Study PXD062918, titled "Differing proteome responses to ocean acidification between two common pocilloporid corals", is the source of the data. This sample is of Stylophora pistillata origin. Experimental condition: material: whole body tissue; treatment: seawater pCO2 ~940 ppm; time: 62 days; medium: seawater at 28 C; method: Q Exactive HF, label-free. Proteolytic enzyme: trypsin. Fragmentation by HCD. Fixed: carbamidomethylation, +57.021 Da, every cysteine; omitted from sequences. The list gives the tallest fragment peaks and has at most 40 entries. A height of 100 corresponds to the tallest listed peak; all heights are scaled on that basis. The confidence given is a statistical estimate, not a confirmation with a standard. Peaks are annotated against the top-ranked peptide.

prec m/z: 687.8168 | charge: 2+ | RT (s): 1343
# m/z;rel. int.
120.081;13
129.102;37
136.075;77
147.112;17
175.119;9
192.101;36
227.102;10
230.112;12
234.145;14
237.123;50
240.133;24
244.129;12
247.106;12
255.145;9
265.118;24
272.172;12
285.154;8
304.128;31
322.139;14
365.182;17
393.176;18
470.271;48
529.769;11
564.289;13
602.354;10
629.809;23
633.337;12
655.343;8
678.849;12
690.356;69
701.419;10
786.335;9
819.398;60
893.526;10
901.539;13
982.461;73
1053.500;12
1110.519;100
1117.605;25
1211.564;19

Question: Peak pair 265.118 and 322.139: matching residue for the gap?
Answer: Delta = 57.021; match: glycine (G) (residue mass 57.021).

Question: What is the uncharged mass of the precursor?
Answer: M = (m/z − 1.00728) × 2 = 1373.619 Da.

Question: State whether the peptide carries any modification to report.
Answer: None.

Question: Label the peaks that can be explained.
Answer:
m/z 175.119: y1
m/z 272.172: y2
m/z 470.271: y4
m/z 633.337: y5
m/z 690.356: y6
m/z 819.398: y7
m/z 982.461: y8
m/z 1053.500: y9
m/z 1110.519: y10
m/z 1211.564: y11
m/z 265.118: b2
m/z 322.139: b3
m/z 393.176: b4
m/z 255.145: y2-NH3
m/z 247.106: b2-H2O
m/z 304.128: b3-H2O
m/z 237.123: a2
m/z 365.182: a4
m/z 230.112: TGA internal
m/z 136.075: imm. Y

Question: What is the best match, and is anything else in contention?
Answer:
* YTGAYEGYPTPR - 90%

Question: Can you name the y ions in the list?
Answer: y1, y2, y4, y5, y6, y7, y8, y9, y10 and y11.

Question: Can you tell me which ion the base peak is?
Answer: The ion observed at m/z 1110.519 is y10. It represents the last 10 residues (GAYEGYPTPR), charge 1+.

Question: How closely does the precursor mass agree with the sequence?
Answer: Theoretical m/z = 687.8199, thus error = -4.5 ppm.

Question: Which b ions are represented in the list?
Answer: b2, b3 and b4.